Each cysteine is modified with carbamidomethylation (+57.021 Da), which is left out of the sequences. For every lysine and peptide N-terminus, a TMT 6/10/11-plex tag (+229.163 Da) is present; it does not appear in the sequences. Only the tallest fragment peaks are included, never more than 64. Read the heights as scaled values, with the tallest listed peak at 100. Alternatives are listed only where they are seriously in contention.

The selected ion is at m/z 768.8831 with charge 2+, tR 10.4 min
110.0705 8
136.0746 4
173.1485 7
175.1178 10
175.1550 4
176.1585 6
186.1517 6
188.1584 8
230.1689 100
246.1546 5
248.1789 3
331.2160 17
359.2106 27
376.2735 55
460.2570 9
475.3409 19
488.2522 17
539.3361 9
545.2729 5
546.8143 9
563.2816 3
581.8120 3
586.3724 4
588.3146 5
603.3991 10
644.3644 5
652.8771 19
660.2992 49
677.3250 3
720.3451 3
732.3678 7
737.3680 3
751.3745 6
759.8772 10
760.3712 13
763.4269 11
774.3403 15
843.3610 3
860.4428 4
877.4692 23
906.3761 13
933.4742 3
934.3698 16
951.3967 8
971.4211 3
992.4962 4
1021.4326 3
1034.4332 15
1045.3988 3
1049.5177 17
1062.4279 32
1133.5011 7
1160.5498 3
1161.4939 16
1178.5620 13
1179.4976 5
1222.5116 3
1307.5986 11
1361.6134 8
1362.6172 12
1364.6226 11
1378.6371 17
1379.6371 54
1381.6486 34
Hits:
#1 EEGDNCQVK [99%]
PTMs: only the fixed ones
Calculated monoisotopic mass: 1535.7656 Da
Matched intensity: 63%
Cleavages seen: 8 of 8
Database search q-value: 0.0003
Residues whose order the peaks leave open: none
Ion assignments: 230.1689 = whole tag; 376.2735 = y1; 660.2992 = b4; 1062.4279 = b7; 359.2106 = b1; 877.4692 = y5; 475.3409 = y2; 488.2522 = b2; 331.2160 = a1; 1049.5177 = y7; 1161.4939 = b8; 934.3698 = b6; 774.3403 = b5; 1034.4332 = a7; 906.3761 = a6; 760.3712 = precursor-NH3^2; 1178.5620 = y8; 763.4269 = y4; 759.8772 = precursor-H2O^2; 603.3991 = y3; 460.2570 = a2; 1133.5011 = a8; 545.2729 = b3; 860.4428 = y5-NH3; 586.3724 = y3-NH3; 992.4962 = y6; 1045.3988 = b7-NH3; 1160.5498 = y8-H2O

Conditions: Digestion was done with trypsin. Fragmentation method: HCD.